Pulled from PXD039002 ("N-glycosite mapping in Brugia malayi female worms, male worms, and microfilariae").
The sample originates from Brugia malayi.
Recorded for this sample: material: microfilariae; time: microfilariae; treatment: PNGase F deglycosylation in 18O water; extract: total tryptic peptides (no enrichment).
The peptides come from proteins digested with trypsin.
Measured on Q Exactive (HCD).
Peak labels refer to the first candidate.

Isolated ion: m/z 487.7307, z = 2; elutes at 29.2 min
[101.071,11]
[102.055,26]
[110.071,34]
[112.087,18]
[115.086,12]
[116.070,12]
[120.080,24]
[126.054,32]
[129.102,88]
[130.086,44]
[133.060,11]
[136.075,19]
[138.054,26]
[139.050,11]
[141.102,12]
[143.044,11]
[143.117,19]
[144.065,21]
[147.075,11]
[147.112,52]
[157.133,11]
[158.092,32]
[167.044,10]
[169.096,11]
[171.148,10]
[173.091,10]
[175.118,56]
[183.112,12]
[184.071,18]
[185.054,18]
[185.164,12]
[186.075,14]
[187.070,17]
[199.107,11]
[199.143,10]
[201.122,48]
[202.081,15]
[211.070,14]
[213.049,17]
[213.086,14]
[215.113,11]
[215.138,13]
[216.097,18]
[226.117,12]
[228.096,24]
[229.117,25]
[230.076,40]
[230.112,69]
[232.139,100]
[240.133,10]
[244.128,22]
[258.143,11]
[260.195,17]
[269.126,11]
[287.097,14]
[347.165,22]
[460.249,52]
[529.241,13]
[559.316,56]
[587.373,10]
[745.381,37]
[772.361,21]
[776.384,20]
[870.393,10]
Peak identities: 102.055 (immonium E); 112.087 (immonium R-NH3); 158.092 (y1-NH3); 175.118 (y1); 202.081 (a2); 213.049 (b2-NH3); 215.113 (y2-NH3); 230.076 (b2); 232.139 (y2); 287.097 (b3); 347.165 (y3); 460.249 (y4); 559.316 (y5); 745.381 (y7)
Proposed peptide: NDGEVIDGR (very high)
Mods: none | Elemental formula: C38H63N13O17 | Precursor error: +0.4 ppm | Bonds covered: 7 of 8 | Neutral mass: 973.447 Da | Residues whose order the peaks leave open: N1-D2